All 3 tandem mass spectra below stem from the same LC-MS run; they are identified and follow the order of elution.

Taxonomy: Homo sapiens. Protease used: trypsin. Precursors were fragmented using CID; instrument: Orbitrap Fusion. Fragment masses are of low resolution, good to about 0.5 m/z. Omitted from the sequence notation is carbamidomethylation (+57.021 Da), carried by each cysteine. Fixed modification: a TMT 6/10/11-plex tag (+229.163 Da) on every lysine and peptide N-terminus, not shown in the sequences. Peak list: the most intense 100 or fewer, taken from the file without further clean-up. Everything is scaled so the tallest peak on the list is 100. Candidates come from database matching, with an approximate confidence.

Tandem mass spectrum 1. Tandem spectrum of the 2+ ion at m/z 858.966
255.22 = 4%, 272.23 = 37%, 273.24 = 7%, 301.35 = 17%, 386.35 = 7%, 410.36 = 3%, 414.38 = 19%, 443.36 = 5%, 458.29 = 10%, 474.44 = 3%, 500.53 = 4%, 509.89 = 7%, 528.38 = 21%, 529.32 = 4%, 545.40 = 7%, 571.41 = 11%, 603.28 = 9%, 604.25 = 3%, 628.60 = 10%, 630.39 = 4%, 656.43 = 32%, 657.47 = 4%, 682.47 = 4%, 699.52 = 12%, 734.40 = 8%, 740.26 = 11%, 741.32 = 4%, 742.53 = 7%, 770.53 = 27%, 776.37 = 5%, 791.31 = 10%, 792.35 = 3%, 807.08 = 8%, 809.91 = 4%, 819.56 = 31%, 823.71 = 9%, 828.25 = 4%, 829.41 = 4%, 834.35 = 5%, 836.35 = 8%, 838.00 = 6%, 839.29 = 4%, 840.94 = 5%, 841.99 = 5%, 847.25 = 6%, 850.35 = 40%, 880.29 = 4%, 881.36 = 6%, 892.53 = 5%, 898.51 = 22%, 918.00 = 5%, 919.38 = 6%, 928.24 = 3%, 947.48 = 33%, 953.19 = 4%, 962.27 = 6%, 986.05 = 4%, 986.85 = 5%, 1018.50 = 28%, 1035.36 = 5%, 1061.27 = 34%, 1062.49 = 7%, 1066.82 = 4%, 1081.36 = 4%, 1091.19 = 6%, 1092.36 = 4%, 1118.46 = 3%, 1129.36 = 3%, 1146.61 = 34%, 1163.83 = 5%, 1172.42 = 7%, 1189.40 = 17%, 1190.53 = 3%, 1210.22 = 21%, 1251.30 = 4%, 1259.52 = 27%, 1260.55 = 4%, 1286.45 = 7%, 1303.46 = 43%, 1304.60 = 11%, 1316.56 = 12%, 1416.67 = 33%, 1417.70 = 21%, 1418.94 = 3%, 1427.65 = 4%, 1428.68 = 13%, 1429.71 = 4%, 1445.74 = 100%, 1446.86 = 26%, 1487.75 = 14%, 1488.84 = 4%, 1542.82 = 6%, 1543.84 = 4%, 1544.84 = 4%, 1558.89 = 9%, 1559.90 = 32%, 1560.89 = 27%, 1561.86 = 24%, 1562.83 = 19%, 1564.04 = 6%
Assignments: 272.23 = y2 +PR, 458.29 = y4 +GE, 571.41 = y5 +L, 699.52 = y6 +Q, 770.53 = y7 +A, 898.51 = y8 +Q, 1061.27 = y9 +Y, 1189.40 = y10 +Q, 1303.46 = y11 +N, 1416.67 = y12 +L, 301.35 = b1 +A, 414.38 = b2 +L, 528.38 = b3 +N, 656.43 = b4 +Q, 819.56 = b5 +Y, 947.48 = b6 +Q, 1018.50 = b7 +A, 1146.61 = b8 +Q, 1259.52 = b9 +L, 1316.56 = b10 +G, 1445.74 = b11 +E, 1542.82 = b12 +P, 255.22 = y2-NH3, 881.36 = y8-NH3, 1427.65 = b11-H2O, 1428.68 = b11-NH3, 386.35 = a2, 791.31 = a5, 850.35 = precursor-H2O^2, 529.32 = b3 13C, 657.47 = b4 13C, 1190.53 = y10 13C, 1260.55 = b9 13C, 1304.60 = y11 13C, 1417.70 = y12 13C, 1429.71 = b11-NH3 13C, 1446.86 = b11 13C, 1543.84 = b12 13C
Candidate peptides:
1. ALNQYQAQLGEPR	very high, 99%
Explained intensity: 64%
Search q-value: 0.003
Protein's organism: Homo sapiens

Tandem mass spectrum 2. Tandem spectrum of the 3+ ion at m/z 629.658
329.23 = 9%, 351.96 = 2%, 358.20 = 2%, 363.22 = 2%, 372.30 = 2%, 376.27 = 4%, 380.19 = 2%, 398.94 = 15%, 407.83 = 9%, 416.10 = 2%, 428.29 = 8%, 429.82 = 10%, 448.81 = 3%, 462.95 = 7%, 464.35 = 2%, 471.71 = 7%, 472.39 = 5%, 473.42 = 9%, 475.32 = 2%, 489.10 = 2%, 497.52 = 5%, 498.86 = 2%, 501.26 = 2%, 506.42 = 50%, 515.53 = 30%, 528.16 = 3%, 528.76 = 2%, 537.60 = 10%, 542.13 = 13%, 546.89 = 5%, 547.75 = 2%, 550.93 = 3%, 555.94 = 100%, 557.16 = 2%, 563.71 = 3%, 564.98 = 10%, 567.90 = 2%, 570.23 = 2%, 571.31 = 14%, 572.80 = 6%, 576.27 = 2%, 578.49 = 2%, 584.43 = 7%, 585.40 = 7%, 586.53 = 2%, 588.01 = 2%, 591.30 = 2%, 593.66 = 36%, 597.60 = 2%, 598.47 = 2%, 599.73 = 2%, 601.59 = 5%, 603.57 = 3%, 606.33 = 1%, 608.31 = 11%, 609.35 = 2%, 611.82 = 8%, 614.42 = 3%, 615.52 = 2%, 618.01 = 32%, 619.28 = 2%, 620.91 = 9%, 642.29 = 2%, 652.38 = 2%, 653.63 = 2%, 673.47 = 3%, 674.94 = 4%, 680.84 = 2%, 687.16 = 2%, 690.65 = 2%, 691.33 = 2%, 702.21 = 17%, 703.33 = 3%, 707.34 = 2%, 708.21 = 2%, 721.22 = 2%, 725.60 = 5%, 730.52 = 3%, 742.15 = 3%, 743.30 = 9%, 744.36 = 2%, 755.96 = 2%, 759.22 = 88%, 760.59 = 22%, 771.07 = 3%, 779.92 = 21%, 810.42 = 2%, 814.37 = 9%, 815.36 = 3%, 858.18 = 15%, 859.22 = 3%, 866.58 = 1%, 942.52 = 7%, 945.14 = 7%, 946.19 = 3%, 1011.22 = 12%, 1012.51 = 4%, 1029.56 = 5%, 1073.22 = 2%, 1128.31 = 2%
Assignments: 329.23 = y3 +D(-18.01)GR, 542.13 = y5 +NV, 702.21 = y6 +C, 759.22 = y7 +G, 858.18 = y8 +V, 429.82 = y8^2, 473.42 = y9^2 +S, 537.60 = y10^2 +Q, 572.80 = y11^2 +A, 708.21 = y14^2 +LGT, 585.40 = b3 +EIL, 642.29 = b4 +G, 743.30 = b5 +T, 814.37 = b6 +A, 407.83 = b6^2, 942.52 = b7 +Q, 1029.56 = b8 +S, 515.53 = b8^2, 564.98 = b9^2 +V, 593.66 = b10^2 +G, 779.92 = b13^2 +CNV, 742.15 = y7-NH3, 506.42 = b8-H2O^2, 555.94 = b9-H2O^2, 586.53 = b3 13C, 703.33 = y6 13C, 744.36 = b5 13C, 815.36 = b6 13C, 859.22 = y8 13C
Candidate peptides:
1. EILGTAQSVGCNVD(-18.01)GR	high, 85%
2. other	very low, 15%
Explained intensity: 62%
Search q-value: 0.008
Protein's organism: Homo sapiens

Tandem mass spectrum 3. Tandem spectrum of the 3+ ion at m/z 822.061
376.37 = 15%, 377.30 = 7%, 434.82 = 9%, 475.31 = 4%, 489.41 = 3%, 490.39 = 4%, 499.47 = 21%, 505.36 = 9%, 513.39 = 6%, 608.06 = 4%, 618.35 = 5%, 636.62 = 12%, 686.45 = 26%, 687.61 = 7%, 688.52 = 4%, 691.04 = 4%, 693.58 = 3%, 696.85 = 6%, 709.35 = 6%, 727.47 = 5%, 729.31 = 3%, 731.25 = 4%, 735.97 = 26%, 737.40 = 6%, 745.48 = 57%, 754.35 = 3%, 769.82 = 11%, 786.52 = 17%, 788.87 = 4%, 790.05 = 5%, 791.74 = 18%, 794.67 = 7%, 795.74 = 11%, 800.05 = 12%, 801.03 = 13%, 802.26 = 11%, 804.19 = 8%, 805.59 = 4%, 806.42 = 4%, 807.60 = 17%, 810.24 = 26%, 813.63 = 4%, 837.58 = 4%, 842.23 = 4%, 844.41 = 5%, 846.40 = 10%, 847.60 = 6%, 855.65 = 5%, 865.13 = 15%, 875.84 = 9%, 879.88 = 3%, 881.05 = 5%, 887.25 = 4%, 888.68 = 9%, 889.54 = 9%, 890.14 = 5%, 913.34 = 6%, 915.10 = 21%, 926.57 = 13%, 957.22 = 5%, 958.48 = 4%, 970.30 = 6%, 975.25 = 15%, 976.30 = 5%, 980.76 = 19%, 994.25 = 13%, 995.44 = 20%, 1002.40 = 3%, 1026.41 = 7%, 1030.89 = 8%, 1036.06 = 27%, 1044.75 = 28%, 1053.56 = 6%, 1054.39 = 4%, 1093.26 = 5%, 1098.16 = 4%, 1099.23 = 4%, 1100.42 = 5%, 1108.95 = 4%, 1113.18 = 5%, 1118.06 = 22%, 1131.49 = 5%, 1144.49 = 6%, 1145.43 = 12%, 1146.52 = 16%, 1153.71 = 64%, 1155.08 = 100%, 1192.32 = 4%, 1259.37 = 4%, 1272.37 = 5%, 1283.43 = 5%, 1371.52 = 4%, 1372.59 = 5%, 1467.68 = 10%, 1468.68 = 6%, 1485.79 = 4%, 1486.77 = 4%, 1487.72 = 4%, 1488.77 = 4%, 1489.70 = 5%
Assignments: 846.40 = y5, 975.25 = y6 +E, 1272.37 = y8 +CD(+21.98), 636.62 = y8^2, 1371.52 = y9 +V, 735.97 = y10^2 +V, 800.05 = y11^2 +E, 915.10 = y13^2 +TQ, 980.76 = y14^2 +M, 865.13 = b5, 994.25 = b6 +E, 1093.26 = b7 +V, 1192.32 = b8 +V, 745.48 = b10^2 +CD(+21.98), 810.24 = b11^2 +E, 889.54 = b12^2 +C, 995.44 = b14^2 +PN, 608.06 = a3, 686.45 = y9^2 or y4, 1044.75 = b15^2 or y15^2, 847.60 = y5 13C
Candidate peptides:
1. FQMTQEVVCDECPNVK, carrying a sodium ion in place of a proton (+21.982 Da) at an undetermined site	high, 90%
Protein's organism: Homo sapiens